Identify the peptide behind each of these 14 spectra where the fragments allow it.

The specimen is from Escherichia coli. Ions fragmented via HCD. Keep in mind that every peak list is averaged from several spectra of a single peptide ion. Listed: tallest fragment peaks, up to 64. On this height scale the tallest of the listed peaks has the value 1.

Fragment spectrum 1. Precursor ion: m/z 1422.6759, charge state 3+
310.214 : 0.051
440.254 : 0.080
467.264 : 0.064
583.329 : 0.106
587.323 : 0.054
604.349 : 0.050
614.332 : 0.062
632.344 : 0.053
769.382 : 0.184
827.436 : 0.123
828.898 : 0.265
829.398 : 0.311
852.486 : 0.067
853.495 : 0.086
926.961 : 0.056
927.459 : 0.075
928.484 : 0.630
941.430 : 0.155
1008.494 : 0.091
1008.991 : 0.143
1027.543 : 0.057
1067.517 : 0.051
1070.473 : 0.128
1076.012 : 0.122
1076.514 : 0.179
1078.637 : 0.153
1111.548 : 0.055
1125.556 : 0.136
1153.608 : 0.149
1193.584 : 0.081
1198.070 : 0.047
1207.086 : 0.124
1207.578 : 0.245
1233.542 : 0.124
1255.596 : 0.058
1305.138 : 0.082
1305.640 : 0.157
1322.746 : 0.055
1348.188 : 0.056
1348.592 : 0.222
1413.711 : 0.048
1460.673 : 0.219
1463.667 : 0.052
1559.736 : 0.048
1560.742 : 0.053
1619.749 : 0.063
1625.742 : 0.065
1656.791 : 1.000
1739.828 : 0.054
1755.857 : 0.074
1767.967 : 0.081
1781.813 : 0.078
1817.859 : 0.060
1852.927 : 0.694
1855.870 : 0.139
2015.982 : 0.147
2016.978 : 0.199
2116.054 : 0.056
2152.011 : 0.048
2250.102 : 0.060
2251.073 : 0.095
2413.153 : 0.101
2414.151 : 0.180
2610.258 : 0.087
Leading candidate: FSLGAGVGVVEHPYKDYDTDVYPVPVIN(deam)YEGDNFWFR
Probability correct: 90%
Lower-ranked matches: none found
Monoisotopic mass: 4265.0058 Da | Taxon: Escherichia coli
Peak annotations: internal-PVI (310.214), a7 (604.349), b7-H2O (614.332), b7 (632.344), y5 (769.382), y13++ (829.398), y15++ (927.459), y7 (941.430), y16++ (1008.991), b20-NH3++ (1067.517), y8 (1070.473), b20++ (1076.012), b20++ isotope (1076.514), b21++ (1125.556), b12 (1153.608), b22-H2O++ (1198.070), b22++ (1207.086), b22++ isotope (1207.578), y9 (1233.542), b23++ (1255.596), b24++ (1305.138), y21++ (1305.640), y10 (1348.592), b14 (1413.711), y12 (1560.742), y26++ (1625.742), y28++ (1739.828), y30++ (1817.859), y16 (2016.978), y17 (2116.054), b21 (2250.102), b21 isotope (2251.073), b22 (2413.153), b22 isotope (2414.151), y21 (2610.258)

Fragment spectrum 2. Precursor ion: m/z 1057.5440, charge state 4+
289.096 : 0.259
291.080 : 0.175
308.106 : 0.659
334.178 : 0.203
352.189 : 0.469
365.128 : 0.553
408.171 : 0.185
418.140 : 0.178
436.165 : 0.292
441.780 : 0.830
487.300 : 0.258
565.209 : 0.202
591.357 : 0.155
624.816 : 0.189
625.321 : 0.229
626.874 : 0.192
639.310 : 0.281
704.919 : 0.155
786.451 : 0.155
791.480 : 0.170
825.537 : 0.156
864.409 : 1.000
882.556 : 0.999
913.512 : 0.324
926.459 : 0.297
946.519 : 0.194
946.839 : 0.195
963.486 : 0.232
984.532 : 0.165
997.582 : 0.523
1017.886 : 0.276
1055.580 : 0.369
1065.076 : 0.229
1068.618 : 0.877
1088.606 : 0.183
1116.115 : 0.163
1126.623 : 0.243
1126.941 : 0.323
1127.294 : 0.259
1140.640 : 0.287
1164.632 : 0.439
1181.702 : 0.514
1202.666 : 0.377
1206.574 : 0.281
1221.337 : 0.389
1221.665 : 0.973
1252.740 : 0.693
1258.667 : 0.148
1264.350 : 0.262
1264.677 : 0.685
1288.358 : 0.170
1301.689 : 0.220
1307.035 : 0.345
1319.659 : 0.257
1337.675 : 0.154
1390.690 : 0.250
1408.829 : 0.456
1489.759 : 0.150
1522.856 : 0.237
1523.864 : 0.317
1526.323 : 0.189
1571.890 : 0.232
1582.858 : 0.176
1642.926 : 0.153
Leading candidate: FC(cam)GAEGLN(deam)NVITLSTFRN(deam)AEFLQAYGVAIADGPLKGLAAR
Probability correct: 50%
Lower-ranked matches: FC(cam)GAEGLNN(deam)VITLSTFRN(deam)AEFLQAYGVAIADGPLKGLAAR, probability 45%
The fragments leave the site open.
Taxon: Escherichia coli
Peak annotations, taking the likeliest candidate: internal-C(cam)GA (289.096), b2 (308.106), b3 (365.128), a4 (408.171), internal-C(cam)GAE (418.140), b4 (436.165), y9++ (441.780), y5 (487.300), b5 (565.209), y12++ (591.357), y13++ (626.874), y15++ (704.919), y16++ (786.451), y8 (825.537), y9 (882.556), y27+++ (946.519), y27+++ isotope (946.839), y10 (997.582), y29+++ (1017.886), y30+++ (1055.580), y11 (1068.618), y31+++ (1088.606), y22++ (1116.115), y32+++ (1126.623), y32+++ isotope (1126.941), y32+++ 2nd isotope (1127.294), y12 (1181.702), y34+++ (1202.666), y35+++ (1221.665), y13 (1252.740), y36+++ (1264.677), y37+++ (1288.358), y15 (1408.829), y29++ (1526.323), y16 (1571.890), y30++ (1582.858), y17 (1642.926)

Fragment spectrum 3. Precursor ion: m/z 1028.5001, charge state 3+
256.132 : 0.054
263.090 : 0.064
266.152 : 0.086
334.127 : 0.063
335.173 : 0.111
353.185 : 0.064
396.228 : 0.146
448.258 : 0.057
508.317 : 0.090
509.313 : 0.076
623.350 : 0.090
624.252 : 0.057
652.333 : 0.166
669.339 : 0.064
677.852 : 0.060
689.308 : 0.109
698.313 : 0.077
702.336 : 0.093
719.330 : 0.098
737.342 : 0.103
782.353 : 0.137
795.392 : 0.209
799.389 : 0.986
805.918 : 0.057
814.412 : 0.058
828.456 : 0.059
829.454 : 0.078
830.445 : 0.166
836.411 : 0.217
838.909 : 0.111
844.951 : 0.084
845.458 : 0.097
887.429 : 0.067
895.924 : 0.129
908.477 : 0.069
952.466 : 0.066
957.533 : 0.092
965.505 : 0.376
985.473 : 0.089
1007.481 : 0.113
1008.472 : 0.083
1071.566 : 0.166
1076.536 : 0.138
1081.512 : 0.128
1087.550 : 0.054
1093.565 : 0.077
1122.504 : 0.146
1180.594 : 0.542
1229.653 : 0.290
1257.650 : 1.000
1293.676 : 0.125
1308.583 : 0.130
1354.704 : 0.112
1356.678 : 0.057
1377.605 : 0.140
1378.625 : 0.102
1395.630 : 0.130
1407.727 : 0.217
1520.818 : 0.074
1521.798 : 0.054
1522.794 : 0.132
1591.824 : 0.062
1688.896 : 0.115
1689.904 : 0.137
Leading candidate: FDHHSIVGNN(deam)WSPALNISQGLGDDFTLK
Probability correct: 60%
Lower-ranked matches: FDHHSIVGN(deam)NWSPALNISQGLGDDFTLK, probability 40%
The fragments leave the site open.
Taxon: Escherichia coli
Peak annotations, taking the likeliest candidate: internal-SPA (256.132), internal-PALN (396.228), y4 (508.317), internal-PALNI (509.313), y5 (623.350), b5 (624.252), b12-H2O++ (689.308), b12++ (698.313), b6-H2O (719.330), b6 (737.342), b14++ (782.353), y7 (795.392), b7 (836.411), b15++ (838.909), y16++ (844.951), y16++ isotope (845.458), b16++ (895.924), y8 (908.477), b17++ (952.466), y9 (965.505), b9 (1007.481), b9 isotope (1008.472), y10-NH3 (1076.536), y20-NH3++ (1087.550), y10 (1093.565), b10 (1122.504), y11 (1180.594), y12 (1293.676), b11 (1308.583), b12-H2O (1377.605), b12-H2O isotope (1378.625), b12 (1395.630), y13 (1407.727), y14 (1520.818), y14 isotope (1521.798), y15 (1591.824), y16 (1688.896), y16 isotope (1689.904)

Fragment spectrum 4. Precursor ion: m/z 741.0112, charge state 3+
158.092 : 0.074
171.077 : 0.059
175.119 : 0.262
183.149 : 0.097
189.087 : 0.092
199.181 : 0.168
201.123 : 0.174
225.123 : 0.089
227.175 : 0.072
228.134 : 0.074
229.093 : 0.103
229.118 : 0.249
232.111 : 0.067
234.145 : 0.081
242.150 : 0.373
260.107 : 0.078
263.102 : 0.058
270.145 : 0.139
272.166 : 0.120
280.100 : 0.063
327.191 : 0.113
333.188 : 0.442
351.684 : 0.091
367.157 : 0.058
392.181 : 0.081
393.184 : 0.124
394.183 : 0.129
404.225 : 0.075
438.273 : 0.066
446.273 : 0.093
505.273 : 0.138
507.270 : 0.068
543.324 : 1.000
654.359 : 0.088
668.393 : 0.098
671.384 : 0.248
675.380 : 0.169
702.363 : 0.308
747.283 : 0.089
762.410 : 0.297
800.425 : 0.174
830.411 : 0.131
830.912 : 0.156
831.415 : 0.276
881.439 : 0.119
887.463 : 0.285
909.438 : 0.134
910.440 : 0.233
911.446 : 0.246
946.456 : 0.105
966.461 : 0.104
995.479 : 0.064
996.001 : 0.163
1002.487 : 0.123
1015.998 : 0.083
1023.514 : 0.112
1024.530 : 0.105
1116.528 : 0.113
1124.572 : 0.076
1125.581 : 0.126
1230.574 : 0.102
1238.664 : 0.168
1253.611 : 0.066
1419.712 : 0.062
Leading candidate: FDGN(deam)AC(cam)VLLNNN(deam)SEQPIGTR
Probability correct: 85%
Lower-ranked matches: FDGNAC(cam)VLLN(deam)NN(deam)SEQPIGTR, probability 5%; FDGN(deam)AC(cam)VLLNN(deam)NSEQPIGTR, probability 5%
The fragments leave the site open.
Monoisotopic mass: 2220.0117 Da | Taxon: Escherichia coli
Peak annotations, taking the likeliest candidate: y1-NH3 (158.092), y1 (175.119), b2 (263.102), y5++ (272.166), y6-H2O++ (327.191), y3 (333.188), y4 (446.273), y5 (543.324), y6-NH3 (654.359), y6 (671.384), b7-H2O (747.283), y7 (800.425), y8 (887.463), y9 (1002.487), y10 (1116.528), y11 (1230.574)

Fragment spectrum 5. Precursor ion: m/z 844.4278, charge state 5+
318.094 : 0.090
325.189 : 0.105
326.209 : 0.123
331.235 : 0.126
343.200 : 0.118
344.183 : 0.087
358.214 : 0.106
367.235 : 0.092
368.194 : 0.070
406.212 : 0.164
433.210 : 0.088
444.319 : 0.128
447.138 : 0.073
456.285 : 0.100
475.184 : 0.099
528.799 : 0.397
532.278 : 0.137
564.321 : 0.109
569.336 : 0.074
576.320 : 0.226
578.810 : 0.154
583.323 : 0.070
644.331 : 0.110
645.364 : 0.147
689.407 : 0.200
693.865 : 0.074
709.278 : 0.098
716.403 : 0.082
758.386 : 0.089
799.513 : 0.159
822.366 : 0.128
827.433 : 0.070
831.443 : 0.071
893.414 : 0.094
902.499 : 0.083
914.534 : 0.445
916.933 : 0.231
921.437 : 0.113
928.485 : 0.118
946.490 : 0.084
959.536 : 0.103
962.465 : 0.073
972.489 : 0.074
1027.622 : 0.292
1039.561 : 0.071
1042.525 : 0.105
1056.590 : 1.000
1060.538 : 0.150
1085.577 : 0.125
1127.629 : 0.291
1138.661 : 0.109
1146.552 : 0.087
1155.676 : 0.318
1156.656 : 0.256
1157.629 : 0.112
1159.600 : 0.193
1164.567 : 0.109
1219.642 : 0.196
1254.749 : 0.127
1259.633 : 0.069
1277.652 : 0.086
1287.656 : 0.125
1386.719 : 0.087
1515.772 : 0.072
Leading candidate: FGVEVIAETNVPLDPN(deam)VHQAIAMVESDDVAPGNVLGIMQK
Probability correct: 90%
Lower-ranked matches: none found
Monoisotopic mass: 4217.1024 Da | Taxon: Escherichia coli
Peak annotations: internal-SDD (318.094), internal-VAPG (325.189), internal-PGNV (368.194), y3 (406.212), b4 (433.210), internal-ESDD (447.138), y10++ (528.799), b5 (532.278), y11++ (564.321), y5 (576.320), b6 (645.364), y6 (689.407), b7 (716.403), b8-H2O (827.433), b9-H2O (928.485), b9 (946.490), y9 (959.536), y10-NH3 (1039.561), b10-H2O (1042.525), y10 (1056.590), b10 (1060.538), y11 (1127.629), b11 (1159.600)

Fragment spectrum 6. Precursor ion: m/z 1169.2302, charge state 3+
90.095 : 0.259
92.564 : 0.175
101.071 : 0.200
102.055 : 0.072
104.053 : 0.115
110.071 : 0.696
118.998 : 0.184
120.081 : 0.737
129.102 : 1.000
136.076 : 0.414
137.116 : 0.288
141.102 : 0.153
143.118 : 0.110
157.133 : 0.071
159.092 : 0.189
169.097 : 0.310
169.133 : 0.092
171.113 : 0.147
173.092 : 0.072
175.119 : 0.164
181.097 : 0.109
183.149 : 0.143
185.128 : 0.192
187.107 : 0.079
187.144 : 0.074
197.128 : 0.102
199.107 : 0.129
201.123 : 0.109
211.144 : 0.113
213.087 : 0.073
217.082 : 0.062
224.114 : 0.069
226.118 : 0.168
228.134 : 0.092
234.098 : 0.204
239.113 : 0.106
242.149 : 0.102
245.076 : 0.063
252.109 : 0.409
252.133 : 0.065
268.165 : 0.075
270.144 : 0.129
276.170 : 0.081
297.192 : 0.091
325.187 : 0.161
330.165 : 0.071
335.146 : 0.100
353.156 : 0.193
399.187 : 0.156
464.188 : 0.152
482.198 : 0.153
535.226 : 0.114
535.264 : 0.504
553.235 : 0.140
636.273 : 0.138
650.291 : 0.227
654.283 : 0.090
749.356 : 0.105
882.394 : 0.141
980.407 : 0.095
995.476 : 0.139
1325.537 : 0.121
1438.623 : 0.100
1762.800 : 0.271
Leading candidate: GGHTEATIDLMTLAGFKPAGVLCELTNDDGTMAR
Probability correct: 90%
Lower-ranked matches: none found
Monoisotopic mass: 3504.6687 Da | Taxon: Escherichia coli
Peak annotations: imm E (102.055), imm M (104.053), imm H (110.071), imm F (120.081), internal-PA-CO (141.102), internal-LA-CO (157.133), internal-PA (169.097), internal-AT (173.092), y1 (175.119), internal-LA (185.128), a3 (224.114), internal-PAG (226.118), internal-AGV (228.134), b3-H2O (234.098), internal-HT (239.113), internal-LAG (242.149), b3 (252.109), internal-FK (276.170), internal-KPA (297.192), internal-PAGV (325.187), internal-TID (330.165), b4-H2O (335.146), b4 (353.156), b5-H2O (464.188), b5 (482.198), b6-H2O (535.226), y5 (535.264), b6 (553.235), b7-H2O (636.273), y6 (650.291), b7 (654.283), b8-H2O (749.356), b9 (882.394), y9 (980.407), b10 (995.476), y12 (1325.537), y13 (1438.623), y17 (1762.800)

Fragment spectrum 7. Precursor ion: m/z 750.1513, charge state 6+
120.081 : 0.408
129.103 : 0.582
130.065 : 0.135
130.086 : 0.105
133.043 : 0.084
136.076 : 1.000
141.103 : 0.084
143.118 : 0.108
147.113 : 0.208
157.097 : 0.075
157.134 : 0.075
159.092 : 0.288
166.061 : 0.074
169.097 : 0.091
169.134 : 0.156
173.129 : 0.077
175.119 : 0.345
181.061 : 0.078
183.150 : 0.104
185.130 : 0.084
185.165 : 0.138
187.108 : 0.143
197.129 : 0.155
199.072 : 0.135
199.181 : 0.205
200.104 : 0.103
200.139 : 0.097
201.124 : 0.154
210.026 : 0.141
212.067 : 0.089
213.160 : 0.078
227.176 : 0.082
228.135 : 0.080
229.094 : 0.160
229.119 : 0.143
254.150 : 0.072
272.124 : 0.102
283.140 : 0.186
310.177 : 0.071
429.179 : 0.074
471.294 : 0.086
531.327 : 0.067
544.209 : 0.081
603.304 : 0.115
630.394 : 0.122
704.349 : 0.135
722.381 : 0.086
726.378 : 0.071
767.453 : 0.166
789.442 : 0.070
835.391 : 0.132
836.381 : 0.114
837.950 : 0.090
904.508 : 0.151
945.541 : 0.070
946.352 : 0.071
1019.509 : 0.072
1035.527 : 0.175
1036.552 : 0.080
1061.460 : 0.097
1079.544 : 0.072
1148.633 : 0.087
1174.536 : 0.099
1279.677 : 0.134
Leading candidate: E(pyro)SVVEWLMTN(deam)HPHDC(cam)PVC(cam)EEGGNC(cam)HLQDM(ox)TVMTGHSFR
Probability correct: 25%
Lower-ranked matches: E(pyro)SVVEWLM(ox)TN(deam)HPHDC(cam)PVC(cam)EEGGNC(cam)HLQDMTVMTGHSFR, probability 20%; E(pyro)SVVEWLM(ox)TNHPHDC(cam)PVC(cam)EEGGN(deam)C(cam)HLQDMTVMTGHSFR, probability 15%
The fragments leave the site open.
Peak annotations, taking the likeliest candidate: imm F (120.081), imm C(cam) (133.043), imm W (159.092), y1 (175.119), b2-H2O (181.061), b2 (199.072), internal-GGN (229.094), y5 (603.304), y6 (704.349), y7 (835.391), y7 isotope (836.381)

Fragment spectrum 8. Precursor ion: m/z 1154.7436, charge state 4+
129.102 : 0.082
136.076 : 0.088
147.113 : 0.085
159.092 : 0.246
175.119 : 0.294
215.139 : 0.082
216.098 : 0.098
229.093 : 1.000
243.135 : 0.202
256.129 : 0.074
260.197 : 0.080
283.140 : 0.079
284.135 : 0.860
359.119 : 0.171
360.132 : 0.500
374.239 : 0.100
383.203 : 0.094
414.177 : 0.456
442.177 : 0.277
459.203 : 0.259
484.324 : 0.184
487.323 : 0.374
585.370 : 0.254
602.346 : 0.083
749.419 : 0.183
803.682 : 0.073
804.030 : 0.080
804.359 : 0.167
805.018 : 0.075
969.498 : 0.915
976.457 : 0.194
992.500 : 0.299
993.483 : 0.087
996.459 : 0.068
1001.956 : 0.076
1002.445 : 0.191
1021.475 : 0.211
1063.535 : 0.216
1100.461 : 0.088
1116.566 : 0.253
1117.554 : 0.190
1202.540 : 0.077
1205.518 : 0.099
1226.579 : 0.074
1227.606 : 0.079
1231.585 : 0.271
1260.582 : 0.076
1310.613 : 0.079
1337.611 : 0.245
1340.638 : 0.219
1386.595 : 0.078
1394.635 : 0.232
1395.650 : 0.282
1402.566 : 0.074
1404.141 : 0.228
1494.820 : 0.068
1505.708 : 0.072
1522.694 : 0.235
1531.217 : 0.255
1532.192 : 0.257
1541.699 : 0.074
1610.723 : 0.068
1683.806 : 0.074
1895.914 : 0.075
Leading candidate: GGNMVDQDWM(ox)DSSN(deam)PGTWTDESRHPDTQLN(deam)YANEFDLNIK
Probability correct: 80%
Lower-ranked matches: none found
Peak annotations: y1-H2O (129.102), imm Y (136.076), y1 (147.113), imm W (159.092), b3 (229.093), internal-PGT (256.129), y2 (260.197), internal-DQD (359.119), b4 (360.132), y3 (374.239), b5-NH3 (442.177), b5 (459.203), y4 (487.323), y5 (602.346), y6 (749.419), y8 (992.500), y26+++ (1021.475), y9 (1063.535), y21++ (1260.582), y35+++ (1386.595), y23-NH3++ (1395.650), y23++ (1404.141), y26-H2O++ (1522.694), y14 (1683.806), y16 (1895.914)

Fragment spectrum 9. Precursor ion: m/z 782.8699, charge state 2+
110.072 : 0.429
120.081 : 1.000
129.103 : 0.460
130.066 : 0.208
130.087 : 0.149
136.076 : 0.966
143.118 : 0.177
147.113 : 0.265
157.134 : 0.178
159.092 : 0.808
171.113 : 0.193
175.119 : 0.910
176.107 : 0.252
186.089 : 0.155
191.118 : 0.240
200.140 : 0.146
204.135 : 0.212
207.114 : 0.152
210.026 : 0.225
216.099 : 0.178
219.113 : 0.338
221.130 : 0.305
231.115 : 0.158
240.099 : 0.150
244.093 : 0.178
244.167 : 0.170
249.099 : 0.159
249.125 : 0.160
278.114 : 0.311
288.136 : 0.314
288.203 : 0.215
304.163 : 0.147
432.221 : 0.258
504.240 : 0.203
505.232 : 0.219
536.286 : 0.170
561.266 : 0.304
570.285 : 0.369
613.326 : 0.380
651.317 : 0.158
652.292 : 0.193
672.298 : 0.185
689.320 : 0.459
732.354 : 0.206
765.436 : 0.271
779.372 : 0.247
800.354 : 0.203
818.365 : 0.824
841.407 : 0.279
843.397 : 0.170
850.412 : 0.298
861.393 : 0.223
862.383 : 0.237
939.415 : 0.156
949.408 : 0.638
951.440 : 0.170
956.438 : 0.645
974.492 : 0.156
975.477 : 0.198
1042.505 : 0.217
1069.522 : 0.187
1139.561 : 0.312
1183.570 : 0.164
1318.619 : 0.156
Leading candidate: FAYNINNN(deam)GHMLR
Probability correct: 55%
Lower-ranked matches: FAYNIN(deam)NNGHMLR, probability 45%
The fragments leave the site open.
Taxon: Escherichia coli
Peak annotations, taking the likeliest candidate: imm H (110.072), imm F (120.081), imm Y (136.076), y1 (175.119), a2 (191.118), b2 (219.113), y2 (288.203), y5 (613.326), y8-NH3 (939.415), y8 (956.438), y9 (1069.522), y10 (1183.570)

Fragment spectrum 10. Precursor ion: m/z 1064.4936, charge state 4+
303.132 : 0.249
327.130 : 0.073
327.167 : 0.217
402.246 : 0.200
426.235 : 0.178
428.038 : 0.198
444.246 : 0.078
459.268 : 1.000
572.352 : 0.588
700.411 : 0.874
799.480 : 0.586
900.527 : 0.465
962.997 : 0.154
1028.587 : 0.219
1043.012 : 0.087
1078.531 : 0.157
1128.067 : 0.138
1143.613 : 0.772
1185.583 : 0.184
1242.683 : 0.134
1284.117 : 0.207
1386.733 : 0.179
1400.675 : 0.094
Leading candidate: E(pyro)TT(ph)PTTVNGGT(ph)VHFKGEVVNAAC(cam)AVDAGSVDQTVQLGQVR
Probability correct: 15%
Lower-ranked matches: E(pyro)TT(ph)PTT(ph)VNGGTVHFKGEVVNAAC(cam)AVDAGSVDQTVQLGQVR, probability 15%; E(pyro)TT(ph)PT(ph)TVNGGTVHFKGEVVNAAC(cam)AVDAGSVDQTVQLGQVR, probability 15%; E(pyro)T(ph)T(ph)PTTVNGGTVHFKGEVVNAAC(cam)AVDAGSVDQTVQLGQVR, probability 15%
The fragments leave the site open.
Peak annotations, taking the likeliest candidate: y3 (402.246), y4 (459.268), y5 (572.352), y6 (700.411), y7 (799.480), y8 (900.527), y9 (1028.587), y10 (1143.613), y11 (1242.683), y13 (1386.733)

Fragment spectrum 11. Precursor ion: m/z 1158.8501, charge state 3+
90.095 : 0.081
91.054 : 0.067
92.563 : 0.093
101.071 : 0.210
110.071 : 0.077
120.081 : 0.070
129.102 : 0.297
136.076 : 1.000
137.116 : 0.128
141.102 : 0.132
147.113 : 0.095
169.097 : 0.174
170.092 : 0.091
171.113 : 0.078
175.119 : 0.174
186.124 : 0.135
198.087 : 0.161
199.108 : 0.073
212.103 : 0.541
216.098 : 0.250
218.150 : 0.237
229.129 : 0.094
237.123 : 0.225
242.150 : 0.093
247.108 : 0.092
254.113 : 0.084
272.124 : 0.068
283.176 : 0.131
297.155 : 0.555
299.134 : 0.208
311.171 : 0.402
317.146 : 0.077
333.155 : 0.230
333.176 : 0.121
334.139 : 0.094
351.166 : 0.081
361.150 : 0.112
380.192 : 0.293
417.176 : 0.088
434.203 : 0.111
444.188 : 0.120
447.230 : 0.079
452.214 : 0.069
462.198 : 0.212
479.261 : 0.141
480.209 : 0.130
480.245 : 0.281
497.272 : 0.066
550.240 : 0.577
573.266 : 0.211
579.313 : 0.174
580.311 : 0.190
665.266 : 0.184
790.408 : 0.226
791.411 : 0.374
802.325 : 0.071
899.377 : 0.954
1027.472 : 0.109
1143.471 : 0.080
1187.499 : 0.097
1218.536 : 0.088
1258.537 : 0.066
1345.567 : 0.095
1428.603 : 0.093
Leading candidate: GGTYTPAQTVTLGDETYQVM(ox)SAC(cam)KPHDCGSQR
Probability correct: 90%
Lower-ranked matches: none found
Monoisotopic mass: 3473.5286 Da | Taxon: Escherichia coli
Peak annotations: imm Q (101.071), imm H (110.071), imm Y (136.076), y1 (175.119), b3-H2O (198.087), b3 (216.098), internal-PAQ (297.155), internal-VM(ox)S (334.139), b4-H2O (361.150), y4 (447.230), a5 (452.214), b5-H2O (462.198), b5 (480.209), internal-PAQTV (497.272), y5 (550.240), y6 (665.266), y7 (802.325), y8 (899.377), y9 (1027.472), y10 (1187.499), y11 (1258.537), y12 (1345.567), y13-CH4SO (1428.603)

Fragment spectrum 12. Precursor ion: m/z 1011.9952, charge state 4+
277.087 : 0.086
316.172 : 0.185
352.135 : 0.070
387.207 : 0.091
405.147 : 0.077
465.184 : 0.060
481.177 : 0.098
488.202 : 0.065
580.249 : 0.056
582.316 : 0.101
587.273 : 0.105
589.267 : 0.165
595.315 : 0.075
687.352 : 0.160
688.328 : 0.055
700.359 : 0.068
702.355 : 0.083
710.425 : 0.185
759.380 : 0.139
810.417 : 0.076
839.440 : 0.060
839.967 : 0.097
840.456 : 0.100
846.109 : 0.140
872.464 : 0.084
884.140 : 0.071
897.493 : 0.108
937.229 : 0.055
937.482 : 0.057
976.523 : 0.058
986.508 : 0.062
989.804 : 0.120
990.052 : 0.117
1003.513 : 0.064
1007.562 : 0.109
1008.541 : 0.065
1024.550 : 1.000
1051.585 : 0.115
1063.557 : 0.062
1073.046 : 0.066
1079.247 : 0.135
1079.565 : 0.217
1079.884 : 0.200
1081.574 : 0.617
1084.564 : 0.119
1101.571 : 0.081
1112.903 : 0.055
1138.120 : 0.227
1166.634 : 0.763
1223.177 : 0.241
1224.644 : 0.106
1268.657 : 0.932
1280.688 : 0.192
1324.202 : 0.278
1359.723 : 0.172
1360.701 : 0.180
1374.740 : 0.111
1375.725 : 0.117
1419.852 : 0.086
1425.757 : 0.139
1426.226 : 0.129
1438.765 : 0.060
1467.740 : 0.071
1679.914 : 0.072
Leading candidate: GFM(ox)EVETPMMQVIPGGAAARPFITHHNALDLDMYLR
Probability correct: 85%
Lower-ranked matches: none found
Monoisotopic mass: 4043.9518 Da | Taxon: Escherichia coli
Peak annotations: b3 (352.135), b4 (481.177), internal-PMMQ (488.202), b5 (580.249), y4 (582.316), internal-PMMQV (587.273), internal-PMMQVI (700.359), y6 (810.417), y23+++ (846.109), y29+++ (1079.247), y29+++ isotope (1079.565), y29+++ 2nd isotope (1079.884), y30+++ (1112.903), y23++ (1268.657), y11 (1360.701), y25++ (1374.740), y26++ (1438.765)

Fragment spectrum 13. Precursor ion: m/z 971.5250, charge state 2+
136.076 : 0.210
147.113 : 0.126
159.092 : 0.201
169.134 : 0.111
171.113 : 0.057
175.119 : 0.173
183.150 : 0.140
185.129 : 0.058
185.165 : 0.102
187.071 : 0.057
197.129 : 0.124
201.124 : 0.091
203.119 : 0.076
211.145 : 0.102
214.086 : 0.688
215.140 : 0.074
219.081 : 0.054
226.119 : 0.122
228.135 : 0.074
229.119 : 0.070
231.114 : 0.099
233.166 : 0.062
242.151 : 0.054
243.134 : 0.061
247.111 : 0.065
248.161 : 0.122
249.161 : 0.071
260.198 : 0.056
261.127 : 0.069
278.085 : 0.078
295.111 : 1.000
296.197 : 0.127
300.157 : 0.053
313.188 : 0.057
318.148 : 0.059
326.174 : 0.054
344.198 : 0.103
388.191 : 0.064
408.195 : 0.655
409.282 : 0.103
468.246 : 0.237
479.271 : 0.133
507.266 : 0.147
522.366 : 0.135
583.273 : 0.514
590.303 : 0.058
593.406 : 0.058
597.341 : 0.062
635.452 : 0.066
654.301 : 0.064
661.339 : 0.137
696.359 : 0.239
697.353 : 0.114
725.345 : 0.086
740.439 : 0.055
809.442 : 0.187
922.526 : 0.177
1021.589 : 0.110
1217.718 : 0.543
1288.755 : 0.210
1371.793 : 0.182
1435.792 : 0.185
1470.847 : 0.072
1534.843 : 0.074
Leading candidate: FM(ox)LVM(ox)APVVLLIN(deam)GYTK
Probability correct: 99%
Lower-ranked matches: none found
Monoisotopic mass: 1941.0355 Da | Taxon: Escherichia coli
Peak annotations: imm Y (136.076), y1 (147.113), internal-PV-CO (169.134), internal-PV (197.129), internal-IN(deam)-CO (201.124), internal-M(ox)A (219.081), internal-IN(deam) (229.119), b2-CH4SO (231.114), internal-VM(ox) (247.111), y2 (248.161), internal-M(ox)L (261.127), b2 (295.111), internal-PVV (296.197), internal-VM(ox)A (318.148), b3-CH4SO (344.198), b3 (408.195), internal-PVVL (409.282), y4 (468.246), a4 (479.271), b4 (507.266), internal-PVVLL (522.366), y5 (583.273), b5-CH4SO (590.303), internal-PVVLLI (635.452), b5 (654.301), b6-CH4SO (661.339), y6 (696.359), y6 isotope (697.353), b6 (725.345), y7 (809.442), y8 (922.526), y9 (1021.589), y11 (1217.718), y12 (1288.755), y13-CH4SO (1371.793), y13 (1435.792), y14-CH4SO (1470.847), y14 (1534.843)

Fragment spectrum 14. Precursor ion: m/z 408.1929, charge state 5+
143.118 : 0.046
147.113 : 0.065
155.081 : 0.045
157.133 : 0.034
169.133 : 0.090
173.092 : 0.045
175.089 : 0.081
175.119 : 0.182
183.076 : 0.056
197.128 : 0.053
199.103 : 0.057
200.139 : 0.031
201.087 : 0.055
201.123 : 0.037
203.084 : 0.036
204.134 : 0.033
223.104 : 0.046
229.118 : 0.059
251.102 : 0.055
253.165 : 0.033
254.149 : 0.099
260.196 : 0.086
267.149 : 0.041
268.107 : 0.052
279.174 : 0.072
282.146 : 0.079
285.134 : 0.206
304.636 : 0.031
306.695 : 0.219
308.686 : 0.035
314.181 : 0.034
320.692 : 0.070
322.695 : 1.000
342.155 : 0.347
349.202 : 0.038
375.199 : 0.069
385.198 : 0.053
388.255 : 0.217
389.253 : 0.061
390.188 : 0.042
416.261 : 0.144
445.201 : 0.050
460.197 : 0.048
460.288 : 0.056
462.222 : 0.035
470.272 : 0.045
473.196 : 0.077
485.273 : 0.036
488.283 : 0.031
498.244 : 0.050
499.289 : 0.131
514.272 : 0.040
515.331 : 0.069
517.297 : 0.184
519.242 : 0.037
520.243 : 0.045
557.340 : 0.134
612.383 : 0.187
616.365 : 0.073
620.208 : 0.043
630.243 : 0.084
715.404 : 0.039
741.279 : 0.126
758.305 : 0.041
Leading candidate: FHGMYQQDDRDIRAER
Probability correct: 90%
Lower-ranked matches: none found
Monoisotopic mass: 2035.9283 Da | Taxon: Escherichia coli
Peak annotations: y1 (175.119), b2 (285.134), y5-NH3++ (314.181), y5++ (322.695), b3 (342.155), y3 (375.199), a4 (445.201), internal-IRAE (470.272), b4 (473.196), y4-NH3 (514.272)